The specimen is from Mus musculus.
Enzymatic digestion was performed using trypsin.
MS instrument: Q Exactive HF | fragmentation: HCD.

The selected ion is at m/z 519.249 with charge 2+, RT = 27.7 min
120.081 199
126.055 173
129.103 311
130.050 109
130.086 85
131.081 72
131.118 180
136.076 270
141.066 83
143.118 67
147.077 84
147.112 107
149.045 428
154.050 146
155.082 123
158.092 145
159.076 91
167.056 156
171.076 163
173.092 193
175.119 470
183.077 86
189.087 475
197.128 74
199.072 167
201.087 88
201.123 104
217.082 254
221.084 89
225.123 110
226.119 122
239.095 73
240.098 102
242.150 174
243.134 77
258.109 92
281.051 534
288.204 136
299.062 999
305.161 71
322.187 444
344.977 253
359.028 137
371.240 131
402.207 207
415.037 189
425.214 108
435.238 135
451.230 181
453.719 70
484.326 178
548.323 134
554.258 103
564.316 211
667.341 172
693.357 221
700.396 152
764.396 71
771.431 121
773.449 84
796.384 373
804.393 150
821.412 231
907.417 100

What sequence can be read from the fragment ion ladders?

The neutral mass is 1036.483 Da for the 2+ precursor at m/z 519.249.

With water plus a proton (19.018) as the starting point, the y ladder from the C-terminus reads:
y1 175.119: +156.101 = R
y2 322.187: +147.068 = F
y3 451.230: +129.043 = E
y4 564.316: +113.086 = L/I
y5 693.357: +129.041 = E
y6 821.412: +128.055 = Q
Final y -> MH+: 216.08 = possibly C + L/I, or D + T, or E + S

These singly charged ions give only part of the sequence: <gap 216.08>QELEFR. Any L could be I.

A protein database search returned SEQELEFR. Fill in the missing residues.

SE weighs 216.075, for the gap of 216.08.
The whole peptide comes to 1036.483 Da, against 1036.483 measured.

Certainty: very high, 99%
Assignments:
a2	189.087
y1	175.119
y2	322.187
b2	217.082
y6	821.412
y5	693.357
y4	564.316
y6-H2O++	402.207
imm. F	120.081
y3	451.230
b2-H2O	199.072
y6-NH3	804.393
y1-NH3	158.092
y2-NH3	305.161